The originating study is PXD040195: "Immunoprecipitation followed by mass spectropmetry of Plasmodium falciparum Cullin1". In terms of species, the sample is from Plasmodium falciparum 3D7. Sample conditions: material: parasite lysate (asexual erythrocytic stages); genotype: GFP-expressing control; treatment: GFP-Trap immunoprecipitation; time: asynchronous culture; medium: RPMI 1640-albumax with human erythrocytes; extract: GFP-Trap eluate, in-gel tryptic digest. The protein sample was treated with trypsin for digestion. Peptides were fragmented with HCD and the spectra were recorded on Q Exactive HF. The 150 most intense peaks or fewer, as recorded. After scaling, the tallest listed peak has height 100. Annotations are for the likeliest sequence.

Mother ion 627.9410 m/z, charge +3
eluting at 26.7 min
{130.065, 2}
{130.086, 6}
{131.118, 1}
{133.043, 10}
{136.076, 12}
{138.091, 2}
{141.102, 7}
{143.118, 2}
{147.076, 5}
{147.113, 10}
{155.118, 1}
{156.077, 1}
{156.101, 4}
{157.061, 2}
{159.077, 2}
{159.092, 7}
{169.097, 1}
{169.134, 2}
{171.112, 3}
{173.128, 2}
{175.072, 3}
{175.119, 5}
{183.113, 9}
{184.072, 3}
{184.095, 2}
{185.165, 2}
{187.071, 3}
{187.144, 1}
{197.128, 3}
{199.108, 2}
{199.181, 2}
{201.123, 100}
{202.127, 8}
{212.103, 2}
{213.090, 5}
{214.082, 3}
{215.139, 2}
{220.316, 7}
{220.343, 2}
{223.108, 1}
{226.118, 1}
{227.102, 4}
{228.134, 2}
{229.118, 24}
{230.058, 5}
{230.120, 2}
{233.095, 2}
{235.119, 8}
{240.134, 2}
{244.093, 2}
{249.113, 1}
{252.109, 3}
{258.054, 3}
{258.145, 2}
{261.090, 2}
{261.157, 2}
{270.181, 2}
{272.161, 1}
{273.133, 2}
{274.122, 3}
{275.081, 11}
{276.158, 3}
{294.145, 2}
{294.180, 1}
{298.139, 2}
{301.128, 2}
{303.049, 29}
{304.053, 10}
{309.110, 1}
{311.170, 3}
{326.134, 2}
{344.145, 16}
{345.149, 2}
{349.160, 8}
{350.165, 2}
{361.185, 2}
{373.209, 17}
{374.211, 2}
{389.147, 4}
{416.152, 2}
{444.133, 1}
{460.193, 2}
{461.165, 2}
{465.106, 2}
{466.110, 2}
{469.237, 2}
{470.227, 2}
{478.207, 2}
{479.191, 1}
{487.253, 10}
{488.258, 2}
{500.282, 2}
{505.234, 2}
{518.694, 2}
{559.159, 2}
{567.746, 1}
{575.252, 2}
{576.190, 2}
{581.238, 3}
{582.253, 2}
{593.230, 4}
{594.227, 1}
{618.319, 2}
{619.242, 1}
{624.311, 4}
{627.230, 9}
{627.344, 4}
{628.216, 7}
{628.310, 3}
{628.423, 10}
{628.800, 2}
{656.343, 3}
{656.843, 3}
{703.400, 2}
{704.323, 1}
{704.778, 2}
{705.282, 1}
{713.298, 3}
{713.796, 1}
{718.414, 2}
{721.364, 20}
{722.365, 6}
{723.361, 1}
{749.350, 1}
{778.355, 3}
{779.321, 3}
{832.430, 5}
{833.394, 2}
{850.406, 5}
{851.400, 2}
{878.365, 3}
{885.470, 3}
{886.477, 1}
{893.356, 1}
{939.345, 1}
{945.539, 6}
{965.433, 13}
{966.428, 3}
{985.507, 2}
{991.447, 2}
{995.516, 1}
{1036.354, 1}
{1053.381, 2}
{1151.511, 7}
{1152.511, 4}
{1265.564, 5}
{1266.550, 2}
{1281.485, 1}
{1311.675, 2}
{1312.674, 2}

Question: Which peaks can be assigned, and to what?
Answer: 147.11 y1 +K, 276.16 y2 +E, 373.21 y3 +P, 487.25 y4 +N, 624.31 y5 +H, 721.36 y6 +P, 361.19 y6++, 850.41 y7 +E, 965.43 y8 +D, 1151.51 y9 +W, 1265.56 y10 +N, 713.30 y11++ +C(+57.02), 229.12 b2 +DL, 344.15 b3 +D, 130.09 y1-NH3, 258.15 y2-H2O, 469.24 y4-H2O, 470.23 y4-NH3, 567.75 y9-NH3++, 704.78 y11-NH3++, 326.13 b3-H2O, 201.12 a2, 199.11 int EP-CO, 212.10 int NP, 227.10 int EP, 235.12 int PH, 252.11 int HN, 273.13 int NW-CO, 274.12 int IC(+57.02), 275.08 int C(+57.02)N, 301.13 int NW, 349.16 int PHN, 389.15 int DIC(+57.02), 478.21 int EPHN, 479.19 int DEPH, 576.19 int C(+57.02)NWD, 133.04 imm(C(cam)), 159.09 imm(W), 202.13 a2 isotope, 230.12 b2 isotope, 345.15 b3 isotope, 350.17 int PHN isotope, 374.21 y3 isotope, 488.26 y4 isotope, 705.28 y11-NH3++ isotope, 713.80 y11++ isotope, 722.37 y6 isotope, 966.43 y8 isotope, 1152.51 y9 isotope

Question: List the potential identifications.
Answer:
1. DLDIC(+57.02)NWDEPHNPEK	0.99

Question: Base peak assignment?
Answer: m/z 201.123, ion a2, the first 2 residues (DL), charge 1+, minus CO.

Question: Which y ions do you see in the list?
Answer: y1, y2, y3, y4, y5, y6, y7, y8, y9, y10 and y11.